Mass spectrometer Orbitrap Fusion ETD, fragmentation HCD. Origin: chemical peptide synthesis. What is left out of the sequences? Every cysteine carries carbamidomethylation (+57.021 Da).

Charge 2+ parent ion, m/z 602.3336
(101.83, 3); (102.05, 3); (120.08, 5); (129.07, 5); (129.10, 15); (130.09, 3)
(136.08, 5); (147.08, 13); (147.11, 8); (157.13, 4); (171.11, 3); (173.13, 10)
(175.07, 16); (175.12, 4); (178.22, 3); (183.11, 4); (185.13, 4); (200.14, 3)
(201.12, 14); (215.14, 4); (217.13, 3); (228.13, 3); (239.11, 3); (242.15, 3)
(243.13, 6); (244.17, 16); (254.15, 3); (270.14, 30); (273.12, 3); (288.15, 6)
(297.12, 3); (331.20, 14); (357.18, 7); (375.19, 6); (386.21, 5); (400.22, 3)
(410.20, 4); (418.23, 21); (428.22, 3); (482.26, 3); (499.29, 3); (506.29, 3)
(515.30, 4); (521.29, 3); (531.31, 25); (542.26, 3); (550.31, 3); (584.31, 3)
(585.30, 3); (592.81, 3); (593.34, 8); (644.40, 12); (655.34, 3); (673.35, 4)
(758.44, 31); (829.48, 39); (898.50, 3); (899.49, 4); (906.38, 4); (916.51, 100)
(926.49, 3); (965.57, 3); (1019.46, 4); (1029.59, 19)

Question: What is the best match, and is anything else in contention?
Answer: SSLSANIISSPK
ID confidence: firm, 99%

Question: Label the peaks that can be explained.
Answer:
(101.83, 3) [?]; (102.05, 3) [?]; (120.08, 5) [?]; (129.07, 5) [?]; (129.10, 15) [y1-18]; (130.09, 3) [y1-17]
(136.08, 5) [?]; (147.08, 13) [a2]; (147.11, 8) [y1]; (157.13, 4) [?]; (171.11, 3) [?]; (173.13, 10) [int. SL-28]
(175.07, 16) [b2]; (175.12, 4) [?]; (178.22, 3) [?]; (183.11, 4) [int. SL-18]; (185.13, 4) [?]; (200.14, 3) [int. NI-28]
(201.12, 14) [int. SL]; (215.14, 4) [?]; (217.13, 3) [?]; (228.13, 3) [int. NI]; (239.11, 3) [?]; (242.15, 3) [?]
(243.13, 6) [?]; (244.17, 16) [y2]; (254.15, 3) [?]; (270.14, 30) [b3-18]; (273.12, 3) [int. SAN]; (288.15, 6) [b3]
(297.12, 3) [?]; (331.20, 14) [y3]; (357.18, 7) [b4-18]; (375.19, 6) [b4]; (386.21, 5) [int. LSAN]; (400.22, 3) [y4-18]
(410.20, 4) [?]; (418.23, 21) [y4]; (428.22, 3) [b5-18]; (482.26, 3) [?]; (499.29, 3) [?]; (506.29, 3) [y10-18^2]
(515.30, 4) [y10^2]; (521.29, 3) [?]; (531.31, 25) [y5]; (542.26, 3) [b6-18]; (550.31, 3) [y11-17^2]; (584.31, 3) [?]
(585.30, 3) [?]; (592.81, 3) [?]; (593.34, 8) [?]; (644.40, 12) [y6]; (655.34, 3) [b7-18]; (673.35, 4) [b7]
(758.44, 31) [y7]; (829.48, 39) [y8]; (898.50, 3) [y9-18]; (899.49, 4) [y9-17]; (906.38, 4) [?]; (916.51, 100) [y9]
(926.49, 3) [?]; (965.57, 3) [?]; (1019.46, 4) [?]; (1029.59, 19) [y10]